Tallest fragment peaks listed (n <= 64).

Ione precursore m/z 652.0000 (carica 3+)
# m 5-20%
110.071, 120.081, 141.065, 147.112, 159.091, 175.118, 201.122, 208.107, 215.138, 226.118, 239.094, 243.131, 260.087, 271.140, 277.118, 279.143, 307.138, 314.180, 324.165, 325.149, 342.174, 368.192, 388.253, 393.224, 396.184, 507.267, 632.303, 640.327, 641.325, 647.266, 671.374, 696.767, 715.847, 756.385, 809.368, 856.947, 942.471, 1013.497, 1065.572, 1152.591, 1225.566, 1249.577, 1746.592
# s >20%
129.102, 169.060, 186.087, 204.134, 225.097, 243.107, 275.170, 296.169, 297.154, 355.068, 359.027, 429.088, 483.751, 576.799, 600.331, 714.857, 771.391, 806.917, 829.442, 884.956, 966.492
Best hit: ANGVAIFESVHGTAPDIAGK (confidence 90%)
Modifications: none
Calculated monoisotopic mass: 1952.9956 Da
Precursor mass error: -8.9 ppm
Cleavages seen: 16 of 19
From protein: Isocitrate dehydrogenase [NAD] subunit alpha, mitochondrial (IDH3A, P50213)
Location: 280-299
Taxon: Homo sapiens
Observed mass: 1952.978 Da
Order not fixed by the main ion series: A1-N2, G12-T13, P15-D16
Annotation: y1 +K = 147.112, y2 +G = 204.134, y3 +A = 275.170, y4 +I = 388.253, y6 +PD = 600.331, y7 +A = 671.374, y9 +GT = 829.442, y10 +H = 966.492, y10^2 = 483.751, y11 +V = 1065.572, y12 +S = 1152.591, y12^2 = 576.799, y13^2 +E = 641.325, y14^2 +F = 714.857, y15^2 +I = 771.391, y16^2 +A = 806.917, y18^2 +GV = 884.956, b2 +AN = 186.087, b3 +G = 243.107, b4 +V = 342.174, y1-H2O = 129.102, b2-NH3 = 169.060, b3-H2O = 225.097, b4-H2O = 324.165, b4-NH3 = 325.149, b5-NH3 = 396.184, a4 = 314.180, int(NGV) = 271.140, int(FE) = 277.118, imm H = 110.071, imm F = 120.081

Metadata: The sample analysed here came from Homo sapiens. Spectra were acquired by HCD fragmentation.